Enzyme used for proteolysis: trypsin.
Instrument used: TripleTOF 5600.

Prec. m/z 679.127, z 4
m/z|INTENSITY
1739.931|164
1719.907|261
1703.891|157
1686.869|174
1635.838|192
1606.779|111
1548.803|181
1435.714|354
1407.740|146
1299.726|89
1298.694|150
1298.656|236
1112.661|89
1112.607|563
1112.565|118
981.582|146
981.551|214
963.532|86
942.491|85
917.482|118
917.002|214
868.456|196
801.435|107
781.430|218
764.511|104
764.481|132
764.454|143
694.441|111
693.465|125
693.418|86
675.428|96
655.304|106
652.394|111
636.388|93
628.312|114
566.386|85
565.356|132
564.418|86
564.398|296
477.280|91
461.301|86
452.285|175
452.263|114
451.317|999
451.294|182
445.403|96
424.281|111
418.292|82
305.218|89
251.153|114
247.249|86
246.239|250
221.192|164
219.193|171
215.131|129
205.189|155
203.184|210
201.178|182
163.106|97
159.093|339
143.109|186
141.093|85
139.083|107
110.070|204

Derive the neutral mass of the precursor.
Subtract 1.00728 from the m/z and multiply the result by 4: 2712.479 Da.

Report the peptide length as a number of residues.
18 residues in total.

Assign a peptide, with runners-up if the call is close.
(+304.21)-FLSESLMWHISSQVAELK(+304.21)
Est. probability: 99%

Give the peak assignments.
110.070 immonium H, 159.093 immonium W, 424.281 a1, 451.317 y1, 452.285 b1, 564.398 y2, 565.356 b2, 652.394 b3, 675.428 y3-H2O, 764.481 y4, 781.430 b4, 801.435 y11^2, 868.456 b5, 963.532 b6-H2O, 981.551 b6, 1112.607 b7, 1298.694 b8, 1435.714 b9, 1548.803 b10, 1635.838 b11